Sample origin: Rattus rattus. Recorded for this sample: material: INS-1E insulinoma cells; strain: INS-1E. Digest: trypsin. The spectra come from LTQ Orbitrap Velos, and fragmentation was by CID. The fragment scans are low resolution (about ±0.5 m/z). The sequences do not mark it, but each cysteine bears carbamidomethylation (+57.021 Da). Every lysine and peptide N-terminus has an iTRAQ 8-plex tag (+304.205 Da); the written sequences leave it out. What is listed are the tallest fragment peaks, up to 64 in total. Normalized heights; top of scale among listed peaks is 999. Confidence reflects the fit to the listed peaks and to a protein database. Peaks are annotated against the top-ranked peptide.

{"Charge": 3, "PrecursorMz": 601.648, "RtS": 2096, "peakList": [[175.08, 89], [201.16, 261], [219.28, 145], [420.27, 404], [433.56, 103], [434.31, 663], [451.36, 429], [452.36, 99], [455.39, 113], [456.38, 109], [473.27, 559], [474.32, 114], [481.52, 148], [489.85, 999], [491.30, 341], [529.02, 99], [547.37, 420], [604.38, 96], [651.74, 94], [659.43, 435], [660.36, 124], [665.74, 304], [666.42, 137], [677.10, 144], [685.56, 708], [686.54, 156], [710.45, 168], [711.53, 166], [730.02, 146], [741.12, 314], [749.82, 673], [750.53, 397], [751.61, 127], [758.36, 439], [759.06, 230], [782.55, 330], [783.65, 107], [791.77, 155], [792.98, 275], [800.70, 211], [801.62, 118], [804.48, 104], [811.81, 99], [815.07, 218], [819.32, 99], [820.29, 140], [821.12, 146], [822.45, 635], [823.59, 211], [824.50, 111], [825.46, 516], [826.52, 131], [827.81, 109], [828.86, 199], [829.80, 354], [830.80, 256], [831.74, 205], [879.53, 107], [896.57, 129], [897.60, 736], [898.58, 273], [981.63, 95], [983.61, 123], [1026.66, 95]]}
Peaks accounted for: y1 = 175.08, b1 = 434.31, y4 = 473.27, y4 13C = 474.32, y8^2+ = 489.85, b5^2+ = 491.30, b2 or y9^2+ = 547.37, y6 = 659.43, y6 13C = 660.36, b8^2+ = 665.74, y11^2+ = 685.56, b3 = 710.45, b9^2+ = 730.02, b10^2+ = 758.36, b11^2+ = 815.07, y7 = 822.45, y7 13C = 823.59, b4 = 825.46, b4 13C = 826.52, b5 = 981.63
Putative peptide: ELYDRYGEQGLR
Probability: 0.99
Chemical formula: C72[13C]7H123N22[15N]O25 | Calculated mass: 1801.9266 Da | Explained intensity: 45% | Backbone bonds with an ion: 9 of 11 | From protein: DnaJ homolog subfamily A member 2 (Dnaja2, O35824) | Measured neutral mass: 1801.922 Da | Order taken from the database: L2-Y3, G7-E8